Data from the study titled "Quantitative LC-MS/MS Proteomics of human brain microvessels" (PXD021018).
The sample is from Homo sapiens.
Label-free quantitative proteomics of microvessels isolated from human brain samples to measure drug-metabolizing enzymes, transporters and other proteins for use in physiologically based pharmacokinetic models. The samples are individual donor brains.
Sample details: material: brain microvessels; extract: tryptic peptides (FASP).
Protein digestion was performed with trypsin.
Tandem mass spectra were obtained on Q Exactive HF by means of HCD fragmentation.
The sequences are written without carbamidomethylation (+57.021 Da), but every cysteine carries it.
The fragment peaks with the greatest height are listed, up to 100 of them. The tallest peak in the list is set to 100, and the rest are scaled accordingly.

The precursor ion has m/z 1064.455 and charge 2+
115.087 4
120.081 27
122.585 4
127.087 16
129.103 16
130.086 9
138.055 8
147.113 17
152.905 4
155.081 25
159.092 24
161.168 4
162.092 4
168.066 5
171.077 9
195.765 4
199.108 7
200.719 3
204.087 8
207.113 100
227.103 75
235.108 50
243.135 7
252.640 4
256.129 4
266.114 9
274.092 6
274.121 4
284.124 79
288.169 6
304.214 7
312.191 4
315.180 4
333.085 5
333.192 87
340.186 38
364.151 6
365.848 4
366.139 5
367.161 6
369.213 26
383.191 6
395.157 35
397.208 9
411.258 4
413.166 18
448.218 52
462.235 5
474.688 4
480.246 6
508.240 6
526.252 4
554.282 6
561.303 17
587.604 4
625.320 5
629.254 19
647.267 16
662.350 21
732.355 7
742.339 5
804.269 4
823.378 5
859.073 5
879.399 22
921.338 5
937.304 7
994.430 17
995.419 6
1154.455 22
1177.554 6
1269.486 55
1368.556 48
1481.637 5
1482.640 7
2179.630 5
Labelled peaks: 147.11 = y1+ +K, 333.19 = y2+ +W, 448.22 = y3+ +D, 561.30 = y4+ +I, 662.35 = y5+ +T, 879.40 = y7+ +GC, 994.43 = y8+ +D, 1154.46 = y9+ +C, 1269.49 = y10+ +D, 1368.56 = y11+ +V, 1481.64 = y12+ +I, 235.11 = b2+ +SF, 364.15 = b3+ +E, 647.27 = b6+ +GPE, 129.10 = y1-H2O+, 130.09 = y1-NH3+, 315.18 = y2-H2O+, 629.25 = b6-H2O+, 742.34 = b7-H2O+, 207.11 = a2+, 127.09 = internal GP-CO, 155.08 = internal GP, 199.11 = internal PE-CO, 227.10 = internal PE, 243.14 = internal EI, 266.11 = internal EGP-H2O, 284.12 = internal EGP, 333.09 = internal CDG, 340.19 = internal PEI, 397.21 = internal GPEI, 413.17 = internal EGPE, 554.28 = internal PEIVD, 120.08 = F immonium, 159.09 = W immonium, 1482.64 = y12+ 13C
Proposed peptide: SFEGPEIVDCDGCTIDWK
How sure: 99%
Not ruled out: none found
Modified residues: only the fixed ones; Observed mass: 2126.895 Da